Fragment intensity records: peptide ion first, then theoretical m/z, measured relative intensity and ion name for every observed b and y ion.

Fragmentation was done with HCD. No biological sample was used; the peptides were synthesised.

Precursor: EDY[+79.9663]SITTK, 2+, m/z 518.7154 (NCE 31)
147.113	330	y_1+
245.077	30	b_2+
248.160	529	y_2+
349.208	999	y_3+
454.194	70	y_7++
462.292	190	y_4+
488.106	10	b_3+
549.324	340	y_5+
575.138	10	b_4+
792.354	260	y_6+
907.381	110	y_7+

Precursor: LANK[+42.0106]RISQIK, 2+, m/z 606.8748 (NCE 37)
147.113	559	y_1+
185.128	230	b_2+
260.197	280	y_2+
299.171	30	b_3+
369.735	60	b_6++
413.251	80	b_7++
469.277	30	b_4+
475.287	90	y_4+
477.280	90	b_8++
514.814	180	y_8++
550.333	260	y_9++
588.372	60	y_5+
625.378	260	b_5+
738.462	100	b_6+
744.473	30	y_6+
825.494	270	b_7+
914.578	100	y_7+
953.553	999	b_8+
1028.621	290	y_8+
1066.637	200	b_9+
1099.658	170	y_9+

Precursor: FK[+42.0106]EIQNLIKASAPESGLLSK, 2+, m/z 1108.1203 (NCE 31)
147.113	70	y_1+
234.145	330	y_2+
318.181	739	b_2+
347.229	300	y_3+
447.224	999	b_3+
460.313	50	y_4+
517.334	120	y_5+
560.308	260	b_4+
604.366	250	y_6+
688.366	70	b_5+
830.462	589	y_8+
901.499	210	y_9+
915.493	210	b_7+
988.531	250	y_10+
1028.578	120	b_8+
1059.568	320	y_11+
1187.663	310	y_12+
1227.710	50	b_10+
1300.747	190	y_13+

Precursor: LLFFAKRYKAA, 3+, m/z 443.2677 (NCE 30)
161.092	30	y_2+
227.175	110	b_2+
289.187	10	y_3+
368.727	20	y_6++
404.245	90	y_7++
477.780	310	y_8++
551.314	999	y_9++
607.856	330	y_10++
608.352	290	y_5+
736.446	50	y_6+
807.484	150	y_7+
954.552	60	y_8+

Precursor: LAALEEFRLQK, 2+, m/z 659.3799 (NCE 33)
147.113	200	y_1+
185.128	999	b_2+
256.166	899	b_3+
275.171	50	y_2+
369.250	60	b_4+
388.255	60	y_3+
410.737	20	y_6++
475.259	110	y_7++
498.292	40	b_5+
531.801	300	y_8++
544.357	110	y_4+
567.319	509	y_9++
586.327	20	b_10++
602.838	310	y_10++
627.335	30	b_6+
691.425	360	y_5+
820.468	509	y_6+
930.504	90	b_8+
949.510	969	y_7+
1043.588	60	b_9+
1062.594	390	y_8+
1133.631	460	y_9+
1171.647	100	b_10+
1204.668	120	y_10+

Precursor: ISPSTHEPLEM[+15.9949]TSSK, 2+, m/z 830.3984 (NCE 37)
147.113	169	y_1+
201.123	120	b_2+
234.145	241	y_2+
321.177	253	y_3+
422.225	193	y_4+
569.260	169	y_5+
587.774	132	y_10++
623.315	96	b_6+
638.298	84	y_11++
681.814	60	y_12++
730.340	349	y_13++
752.357	217	b_7+
773.856	156	y_14++
811.387	48	y_7+
849.410	24	b_8+
908.439	999	y_8+
962.494	24	b_9+
1037.482	229	y_9+
1091.537	24	b_10+
1174.541	144	y_10+
1275.589	24	y_11+
1362.621	24	y_12+

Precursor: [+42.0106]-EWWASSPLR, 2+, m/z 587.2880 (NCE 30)
175.119	80	y_1+
358.140	280	b_2+
385.256	130	y_3+
472.288	190	y_4+
501.761	50	y_8++
544.219	110	b_3+
559.320	599	y_5+
615.256	30	b_4+
630.357	999	y_6+
816.436	460	y_7+
1002.516	50	y_8+

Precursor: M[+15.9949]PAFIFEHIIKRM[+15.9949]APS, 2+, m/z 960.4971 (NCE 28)
203.103	333	y_2+
245.095	583	b_2+
316.133	291	b_3+
463.201	500	b_4+
576.285	375	b_5+
577.276	624	y_5+
705.371	458	y_6+
723.353	125	b_6+
729.400	166	y_12++
802.935	333	y_13++
818.455	583	y_7+
823.931	125	b_13++
838.453	749	y_14++
859.449	999	b_14++
886.979	291	y_15++
931.539	250	y_8+
989.455	208	b_8+
1068.598	541	y_9+
1102.539	208	b_9+
1197.641	333	y_10+
1215.623	208	b_10+
1344.709	791	y_11+
1457.793	333	y_12+
1604.862	166	y_13+

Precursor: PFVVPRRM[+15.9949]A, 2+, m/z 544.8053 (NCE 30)
245.128	989	b_2+
323.676	80	y_5++
344.197	999	b_3+
373.211	90	y_6++
422.745	90	y_7++
426.764	330	b_7++
443.265	330	b_4+
496.279	160	y_8++
500.281	400	b_8++
646.345	160	y_5+
844.482	130	y_7+
991.551	80	y_8+

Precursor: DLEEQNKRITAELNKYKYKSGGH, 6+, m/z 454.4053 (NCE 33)
156.077	999	y_1+
179.079	80	y_4++
213.098	150	y_2+
229.118	180	b_2+
243.127	50	y_5++
270.120	270	y_3+
313.828	50	y_8+++
324.659	90	y_6++
356.526	70	y_9+++
357.152	729	y_4+
358.161	150	b_3+
388.706	160	y_7++
394.540	70	y_10+++
432.235	130	y_11+++
470.238	490	y_8++
475.249	30	y_12+++
485.247	180	y_5+
498.928	20	y_13+++
532.611	10	y_14+++
534.285	160	y_9++
570.305	20	y_15+++
591.307	240	y_10++
622.339	20	y_16+++
647.849	90	y_11++
648.310	200	y_6+
665.037	20	y_17+++
703.052	20	y_18+++
712.370	30	y_12++
747.889	20	y_13++
776.405	80	y_7+
798.412	20	y_14++
939.468	40	y_8+

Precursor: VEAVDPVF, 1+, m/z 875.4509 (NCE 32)
166.086	20	y_1+
229.118	729	b_2+
265.155	190	y_2+
300.155	849	b_3+
362.207	999	y_3+
399.224	130	b_4+
477.234	280	y_4+
514.251	310	b_5+
611.304	100	b_6+
710.372	80	b_7+

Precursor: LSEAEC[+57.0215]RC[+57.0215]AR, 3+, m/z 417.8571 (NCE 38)
175.119	350	y_1+
201.123	60	b_2+
246.156	80	y_2+
281.648	40	y_4++
361.663	430	y_5++
406.187	220	y_3+
426.184	50	y_6++
461.703	519	y_7++
526.224	310	y_8++
569.740	999	y_9++

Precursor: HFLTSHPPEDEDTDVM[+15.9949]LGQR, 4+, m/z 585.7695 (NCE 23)
175.119	20	y_1+
237.145	10	y_4++
285.135	10	b_2+
303.178	10	y_2+
310.663	50	y_5++
360.199	220	y_3+
473.283	160	y_4+
541.230	10	b_14+++
574.253	30	b_15+++
581.270	60	b_10++
586.298	999	b_5+
620.318	170	y_5+
623.265	60	b_16+++
645.791	20	b_11++
703.305	80	b_12++
719.387	20	y_6+
723.357	20	b_6+
753.828	20	b_13++
811.342	380	b_14++
834.414	10	y_7+
860.876	110	b_15++
934.394	60	b_16++

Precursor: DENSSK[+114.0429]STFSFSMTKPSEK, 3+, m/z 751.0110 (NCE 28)
147.113	539	y_1+
245.077	649	b_2+
359.120	320	b_3+
446.152	200	b_4+
454.231	270	y_8++
460.240	999	y_4+
527.766	310	y_9++
571.282	280	y_10++
644.816	380	y_11++
689.383	689	y_6+
738.856	789	y_13++
820.423	809	y_7+
859.925	420	y_14++
903.441	709	y_15++
907.455	879	y_8+
946.957	969	y_16++
1003.978	579	y_17++
1054.524	400	y_9+
1141.556	470	y_10+